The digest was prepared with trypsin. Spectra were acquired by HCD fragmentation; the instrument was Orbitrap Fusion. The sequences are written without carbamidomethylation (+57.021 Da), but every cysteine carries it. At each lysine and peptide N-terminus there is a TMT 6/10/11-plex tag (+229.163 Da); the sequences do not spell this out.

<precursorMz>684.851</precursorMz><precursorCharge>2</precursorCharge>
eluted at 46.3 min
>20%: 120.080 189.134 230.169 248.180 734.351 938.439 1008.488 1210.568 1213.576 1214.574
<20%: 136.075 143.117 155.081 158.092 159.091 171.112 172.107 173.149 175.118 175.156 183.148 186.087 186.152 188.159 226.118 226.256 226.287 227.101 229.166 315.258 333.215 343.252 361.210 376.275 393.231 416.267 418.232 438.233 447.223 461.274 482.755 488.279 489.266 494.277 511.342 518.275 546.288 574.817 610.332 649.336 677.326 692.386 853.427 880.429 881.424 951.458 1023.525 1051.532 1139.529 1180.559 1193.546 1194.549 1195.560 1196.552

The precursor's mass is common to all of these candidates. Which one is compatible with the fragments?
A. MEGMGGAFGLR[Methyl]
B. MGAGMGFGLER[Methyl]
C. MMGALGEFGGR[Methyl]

The peptide is MGAGMGFGLER[Methyl] (B).

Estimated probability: 85%
Close rivals: MGAGMGFGLE[Methyl]R, probability 5%
Fragment ions, taking the likeliest candidate: tag ion = 230.169, y1 = 189.134, b8 = 938.439, immonium F = 120.080, b6 = 734.351, y10 = 1008.488, y1-NH3 = 172.107, b4 = 546.288, a1 = 333.215, b7 = 881.424, b1 = 361.210, b5 = 677.326, b3 = 489.266, y8 = 880.429, b2 = 418.232, b9 = 1051.532, a7 = 853.427, int(GAG) = 186.087, a5 = 649.336, a3 = 461.274, b10 = 1180.559, a9 = 1023.525, y9 = 951.458, y4 = 488.279, int(FGLE) = 447.223